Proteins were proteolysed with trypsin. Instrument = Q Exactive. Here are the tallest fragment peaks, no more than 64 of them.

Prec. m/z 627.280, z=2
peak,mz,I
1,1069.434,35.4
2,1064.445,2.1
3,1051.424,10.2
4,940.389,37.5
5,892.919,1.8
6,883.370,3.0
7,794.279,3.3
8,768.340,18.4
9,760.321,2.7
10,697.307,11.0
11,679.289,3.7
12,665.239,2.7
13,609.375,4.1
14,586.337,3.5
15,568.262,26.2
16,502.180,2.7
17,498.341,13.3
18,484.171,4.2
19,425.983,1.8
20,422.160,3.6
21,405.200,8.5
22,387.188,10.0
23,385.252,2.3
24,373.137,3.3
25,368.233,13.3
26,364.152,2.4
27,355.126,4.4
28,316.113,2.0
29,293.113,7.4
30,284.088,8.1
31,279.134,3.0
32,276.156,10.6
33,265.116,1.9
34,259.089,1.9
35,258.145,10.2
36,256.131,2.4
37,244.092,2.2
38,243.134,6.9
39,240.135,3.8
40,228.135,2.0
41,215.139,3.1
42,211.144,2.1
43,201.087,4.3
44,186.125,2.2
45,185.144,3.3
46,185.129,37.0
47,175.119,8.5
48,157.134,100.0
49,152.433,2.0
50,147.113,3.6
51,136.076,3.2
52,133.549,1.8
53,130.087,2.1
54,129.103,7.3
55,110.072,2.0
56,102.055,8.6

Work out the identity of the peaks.
y1	147.113
y2	276.156
y3	405.200
y4	568.262
y5	697.307
y6	768.340
y7	883.370
y8	940.389
y9	1069.434
b2	185.129
y1-18	129.103
y1-17	130.087
y2-18	258.145
y3-18	387.188
y5-18	679.289
y9-18	1051.424
a2	157.134
int. AE	201.087
int. LE-28	215.139
int. LE	243.134
int. GDA	244.092
int. EY	293.113
int. DAE	316.113
int. AEY	364.152
int. EGDA	373.137
imm. E	102.055
imm. Y	136.076

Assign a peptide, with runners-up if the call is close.
1. ALEGDAEYEEK: 0.99